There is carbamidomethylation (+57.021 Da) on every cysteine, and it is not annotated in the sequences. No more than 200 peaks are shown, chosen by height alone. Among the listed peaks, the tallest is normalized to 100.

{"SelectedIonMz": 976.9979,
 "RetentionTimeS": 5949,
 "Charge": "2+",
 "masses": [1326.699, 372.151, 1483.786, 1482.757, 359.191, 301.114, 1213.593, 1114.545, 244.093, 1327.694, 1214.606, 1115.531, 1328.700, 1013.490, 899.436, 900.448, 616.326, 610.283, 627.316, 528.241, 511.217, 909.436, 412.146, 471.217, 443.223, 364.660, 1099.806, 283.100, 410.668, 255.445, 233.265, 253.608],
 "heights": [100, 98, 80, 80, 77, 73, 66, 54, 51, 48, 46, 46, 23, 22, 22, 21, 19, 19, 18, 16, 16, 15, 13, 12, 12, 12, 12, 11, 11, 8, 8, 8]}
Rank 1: NEGAVGVIVTNGPESGLPDK
Confidence: 99%
Molecular formula: C83H137N23O31
Bonds covered: 12 of 19
From protein: Component of the Tol biopolymer transport system (Bd2053, Q6MLF8)
Protein positions: 560-579
Taxon: Bdellovibrio bacteriovorus
Residues whose order the peaks leave open: N1-E2, G12-E14, S15-L17, P18-K20
Explained peaks:
mz,ion
244.093,b2+
283.100,b3-H2O+
301.114,b3+
359.191,y3+
372.151,b4+
443.223,a5+
471.217,b5+
511.217,b6-NH3+
528.241,b6+
610.283,b7-NH3+
616.326,y6+
627.316,b7+
899.436,y9+
1013.490,y10+
1114.545,y11+
1213.593,y12+
1214.606,y12+ M+1
1326.699,y13+
1327.694,y13+ M+1
1328.700,y13+ M+2
1482.757,y15+

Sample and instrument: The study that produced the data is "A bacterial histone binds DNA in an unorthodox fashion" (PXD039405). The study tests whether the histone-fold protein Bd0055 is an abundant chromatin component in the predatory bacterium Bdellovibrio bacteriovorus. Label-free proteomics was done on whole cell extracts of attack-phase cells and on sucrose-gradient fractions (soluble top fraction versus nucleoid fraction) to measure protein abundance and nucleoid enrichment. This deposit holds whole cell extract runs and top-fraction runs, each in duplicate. Sample details: organism: Bdellovibrio bacteriovorus; material: cells; extract: whole cell extract; method: Q Exactive, HCD, 120 min gradient. The protein sample was treated with trypsin for digestion. These are HCD spectra.